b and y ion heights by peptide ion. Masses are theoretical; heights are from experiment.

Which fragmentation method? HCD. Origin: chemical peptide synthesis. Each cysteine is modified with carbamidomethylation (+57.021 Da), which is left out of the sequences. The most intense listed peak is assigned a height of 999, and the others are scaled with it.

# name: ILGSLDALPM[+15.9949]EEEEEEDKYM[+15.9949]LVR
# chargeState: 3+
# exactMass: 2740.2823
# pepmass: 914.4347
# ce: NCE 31
979.922  999 = y15^2+
227.175  405 = b2
175.119  177 = y1
825.465  164 = y6
284.197  126 = b3
371.229  126 = b4
670.377  114 = b7
1036.464  114 = y16^2+
1198.577  114 = y9
1129.496  101 = y18^2+
697.370  89 = y5
940.492  89 = y7
1069.535  89 = y8
1456.662  89 = y11
1958.836  89 = y15
413.236  76 = y6^2+
931.395  76 = y14^2+
1327.620  76 = y10
387.271  63 = y3
534.307  63 = y4
857.877  63 = y13^2+
1258.064  63 = y21^2+
1071.982  51 = y17^2+
1585.705  51 = y12
1714.748  51 = y13
274.187  38 = y2
599.340  38 = b6
783.461  38 = b8
793.356  25 = y12^2+
1186.038  25 = y19^2+
1861.783  25 = y14
728.835  13 = y11^2+
//

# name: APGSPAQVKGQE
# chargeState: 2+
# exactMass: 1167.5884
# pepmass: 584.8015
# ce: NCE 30
549.283  999 = y11^2+
856.452  918 = y8
313.151  604 = b4
428.730  279 = y8^2+
461.235  267 = y4
1000.506  256 = y10
169.097  209 = b2
560.304  151 = y5
226.119  128 = b3
708.367  116 = b8
759.400  93 = y7
511.275  81 = b11^2+
688.362  81 = y6
943.484  81 = y9
472.246  70 = y9^2+
609.299  58 = b7
836.462  58 = b9
148.060  46 = y1
333.140  46 = y3
410.203  35 = b5
481.241  35 = b6
276.119  23 = y2
893.484  23 = b10
1097.559  23 = y11
1021.543  12 = b11
//

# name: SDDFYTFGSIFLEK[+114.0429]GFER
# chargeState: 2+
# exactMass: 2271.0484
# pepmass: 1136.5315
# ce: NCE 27
1396.722  999 = y11
1139.584  879 = y8
1543.790  509 = y12
1644.838  460 = y13
879.432  340 = y6
992.516  310 = y7
318.093  290 = b3
508.251  290 = y4
1252.668  260 = y9
465.162  230 = b4
729.273  210 = b6
1339.700  210 = y10
628.225  190 = b5
750.389  190 = y5
822.923  160 = y13^2+
904.454  150 = y14^2+
876.341  120 = b7
175.119  100 = y1
772.399  100 = y12^2+
1020.395  70 = b9
933.362  60 = b8
//

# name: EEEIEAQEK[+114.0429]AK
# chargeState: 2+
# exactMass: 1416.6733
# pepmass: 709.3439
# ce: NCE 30
917.469  999 = y7
788.426  639 = y6
388.135  330 = b3
1030.553  320 = y8
259.092  260 = b2
717.389  240 = y5
589.330  210 = y4
1159.595  170 = y9
460.288  150 = y3
218.150  90 = y2
147.113  70 = y1
//

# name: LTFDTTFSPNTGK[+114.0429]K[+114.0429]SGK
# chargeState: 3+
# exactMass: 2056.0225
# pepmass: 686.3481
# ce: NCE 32
1144.607  999 = y9
572.807  759 = y9^2+
1231.639  470 = y10
215.139  420 = b2
616.323  330 = y10^2+
832.464  290 = y6
533.304  240 = y4
933.511  240 = y7
291.166  210 = y3
1378.707  180 = y11
689.857  150 = y11^2+
740.381  150 = y12^2+
1047.554  150 = y8
790.905  110 = y13^2+
204.134  100 = y2
775.442  100 = y5
848.418  100 = y14^2+
147.113  90 = y1
921.953  80 = y15^2+
972.477  80 = y16^2+
1010.483  80 = b9
913.430  60 = b8
467.259  50 = y7^2+
477.234  50 = b4
524.281  50 = y8^2+
578.282  30 = b5
1479.755  30 = y12
416.735  20 = y6^2+
//

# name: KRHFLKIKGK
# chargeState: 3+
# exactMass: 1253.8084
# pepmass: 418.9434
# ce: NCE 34
204.134  999 = y2
445.313  851 = y4
573.408  777 = y5
563.864  592 = y9^2+
332.229  555 = y3
682.415  555 = b5
405.758  407 = b6^2+
285.169  370 = b4^2+
686.492  333 = y6
810.510  333 = b6
147.113  296 = y1
422.262  296 = b3
462.301  259 = b7^2+
526.348  222 = b8^2+
923.594  222 = b7
341.711  185 = b5^2+
569.331  185 = b4
//

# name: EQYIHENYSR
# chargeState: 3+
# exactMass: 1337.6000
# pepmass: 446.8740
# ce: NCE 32
403.183  999 = y6^2+
668.300  410 = y5
805.359  240 = y6
539.257  220 = y4
459.725  140 = y7^2+
262.151  120 = y2
425.214  90 = y3
541.257  90 = y8^2+
175.119  60 = y1
258.108  20 = b2
918.443  20 = y7
213.111  10 = y3^2+
//

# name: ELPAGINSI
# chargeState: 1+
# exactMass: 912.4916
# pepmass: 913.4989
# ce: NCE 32
671.372  999 = y7
468.245  370 = b5
581.329  130 = b6
333.177  100 = y3
219.134  40 = y2
503.282  40 = y5
574.320  30 = y6
340.187  20 = b3
411.224  20 = b4
446.261  20 = y4
695.372  20 = b7
782.404  20 = b8
784.456  10 = y8
//

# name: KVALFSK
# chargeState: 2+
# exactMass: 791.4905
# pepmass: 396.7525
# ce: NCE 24
565.334  999 = y5
664.403  869 = y6
234.145  200 = y2
381.213  170 = y3
147.113  140 = y1
494.297  110 = y4
646.392  80 = b6
228.171  60 = b2
559.360  50 = b5
412.292  30 = b4
299.208  20 = b3
//

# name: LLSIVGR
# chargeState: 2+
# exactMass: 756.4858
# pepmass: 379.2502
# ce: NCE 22
531.325  999 = y5
227.175  190 = b2
644.409  100 = y6
331.209  90 = y3
444.293  70 = y4
232.140  30 = y2
314.207  30 = b3
175.119  20 = y1
322.708  10 = y6^2+
//

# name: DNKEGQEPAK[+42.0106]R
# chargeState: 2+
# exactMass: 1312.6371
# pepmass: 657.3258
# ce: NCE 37
827.437  999 = y7
513.314  749 = y4
956.480  719 = y8
542.791  240 = y9^2+
642.357  190 = y5
175.119  150 = y1
487.215  130 = b4
770.416  130 = y6
230.077  50 = b2
345.224  40 = y2
1084.575  40 = y9
599.812  30 = y10^2+
//